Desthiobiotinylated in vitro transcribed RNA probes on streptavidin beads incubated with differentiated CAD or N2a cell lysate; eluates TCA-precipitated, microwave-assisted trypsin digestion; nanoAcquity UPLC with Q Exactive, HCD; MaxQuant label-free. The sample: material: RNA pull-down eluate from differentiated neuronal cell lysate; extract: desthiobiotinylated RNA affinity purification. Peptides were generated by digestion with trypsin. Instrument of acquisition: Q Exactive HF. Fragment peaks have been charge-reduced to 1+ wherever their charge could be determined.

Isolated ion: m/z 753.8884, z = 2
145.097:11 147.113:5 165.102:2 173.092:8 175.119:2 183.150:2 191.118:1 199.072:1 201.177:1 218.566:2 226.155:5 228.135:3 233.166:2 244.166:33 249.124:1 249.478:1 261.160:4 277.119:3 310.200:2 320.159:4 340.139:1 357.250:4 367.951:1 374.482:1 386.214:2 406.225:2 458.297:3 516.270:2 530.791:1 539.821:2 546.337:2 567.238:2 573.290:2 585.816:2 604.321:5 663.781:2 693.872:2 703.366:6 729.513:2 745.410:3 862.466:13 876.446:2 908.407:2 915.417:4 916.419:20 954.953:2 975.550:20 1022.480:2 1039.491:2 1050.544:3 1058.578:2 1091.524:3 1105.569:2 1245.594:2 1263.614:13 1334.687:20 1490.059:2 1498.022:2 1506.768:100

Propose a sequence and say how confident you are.
TAFESDKEIELPK
Estimated probability: 99%

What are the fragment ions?
a2 (145.10); y1 (147.11); b2 (173.09); y2-H2O (226.16); y2 (244.17); b3 (320.16); y3 (357.25); y12++ (703.37); b8 (908.41); y9 (1058.58); b11-H2O (1245.59); b11 (1263.61); y11 (1334.69); precursor (1506.77)

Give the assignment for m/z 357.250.
What appears at m/z 357.250 is y3, namely the last 3 residues (LPK), charge 1+.

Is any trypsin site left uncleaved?
1 left uncut: after K7.

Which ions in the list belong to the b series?
b2, b3, b8 and b11.

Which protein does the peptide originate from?
G-rich sequence factor 1 (Grsf1, Q8C5Q4), residues 369 to 381.